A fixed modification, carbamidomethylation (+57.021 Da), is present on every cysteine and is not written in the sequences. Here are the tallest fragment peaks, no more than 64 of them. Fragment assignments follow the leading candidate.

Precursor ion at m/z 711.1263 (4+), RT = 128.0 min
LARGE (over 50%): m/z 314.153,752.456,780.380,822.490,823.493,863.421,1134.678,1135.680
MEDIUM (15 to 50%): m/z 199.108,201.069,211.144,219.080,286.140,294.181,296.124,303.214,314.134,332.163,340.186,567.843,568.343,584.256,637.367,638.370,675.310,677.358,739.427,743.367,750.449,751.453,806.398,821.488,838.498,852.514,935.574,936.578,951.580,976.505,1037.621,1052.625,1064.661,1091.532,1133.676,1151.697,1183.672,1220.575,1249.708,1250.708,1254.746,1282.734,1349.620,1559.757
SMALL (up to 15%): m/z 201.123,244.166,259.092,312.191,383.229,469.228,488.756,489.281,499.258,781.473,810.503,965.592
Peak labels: 303.214 -> y2, 489.281 -> y4, 677.358 -> y6, 806.398 -> y7, 863.421 -> y8, 976.505 -> y9, 488.756 -> y9++, 1091.532 -> y10, 1220.575 -> y11, 1349.620 -> y12, 675.310 -> y12++, 1559.757 -> y14, 780.380 -> y14++, 219.080 -> b2, 332.163 -> b3, 1183.672 -> b11, 1282.734 -> b12, 201.069 -> b2-H2O, 314.153 -> b3-H2O, 1254.746 -> a12, 286.140 -> internal-DLG, 340.186 -> internal-PIE, 469.228 -> internal-PIEE, 584.256 -> internal-PIEED
Best candidate: MSLLGLRPMLAVPIEEDLGESTGEKR
Conf.: confident
Mods: none; Theoretical neutral mass: 2840.4776 Da; Mass error: -0.5 ppm; Cleavages seen: 13 of 25; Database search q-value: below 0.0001

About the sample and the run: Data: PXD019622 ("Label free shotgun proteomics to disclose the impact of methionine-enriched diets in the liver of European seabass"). Source species: Dicentrarchus labrax. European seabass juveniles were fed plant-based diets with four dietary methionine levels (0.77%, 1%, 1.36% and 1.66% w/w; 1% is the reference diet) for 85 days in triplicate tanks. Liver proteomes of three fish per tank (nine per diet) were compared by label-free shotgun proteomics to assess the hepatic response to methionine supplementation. Experimental condition: material: liver; time: 85 days of feeding. Digest: trypsin. Instrument: Q Exactive.